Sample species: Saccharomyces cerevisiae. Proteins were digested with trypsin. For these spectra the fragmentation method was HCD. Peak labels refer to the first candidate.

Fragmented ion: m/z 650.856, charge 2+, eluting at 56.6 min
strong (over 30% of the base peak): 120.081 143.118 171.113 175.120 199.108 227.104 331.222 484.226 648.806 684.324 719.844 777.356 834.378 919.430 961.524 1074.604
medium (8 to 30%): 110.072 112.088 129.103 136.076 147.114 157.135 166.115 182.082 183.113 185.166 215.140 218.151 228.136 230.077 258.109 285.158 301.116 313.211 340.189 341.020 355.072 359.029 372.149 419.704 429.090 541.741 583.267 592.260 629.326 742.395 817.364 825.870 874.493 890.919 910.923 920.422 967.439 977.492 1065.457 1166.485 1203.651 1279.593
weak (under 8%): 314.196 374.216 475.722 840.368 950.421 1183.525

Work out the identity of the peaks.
[(129.10, "y1-H2O"), (147.11, "y1"), (199.11, "a2"), (218.15, "y2"), (227.10, "b2"), (340.19, "b3"), (874.49, "y8"), (961.52, "y9"), (1074.60, "y10"), (1203.65, "y11")]

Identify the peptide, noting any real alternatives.
PELSSLDEVLAK (prob. 99%)

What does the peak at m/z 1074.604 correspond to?
At m/z 1074.604: y10, corresponding to the last 10 residues (LSSLDEVLAK), charge 1+.

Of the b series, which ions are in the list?
b2 and b3.

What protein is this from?
UPF0495 protein YPR010C-A (YPR010C-A, A5Z2X5), residues 58 to 69.

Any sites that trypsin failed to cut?
Count: 0.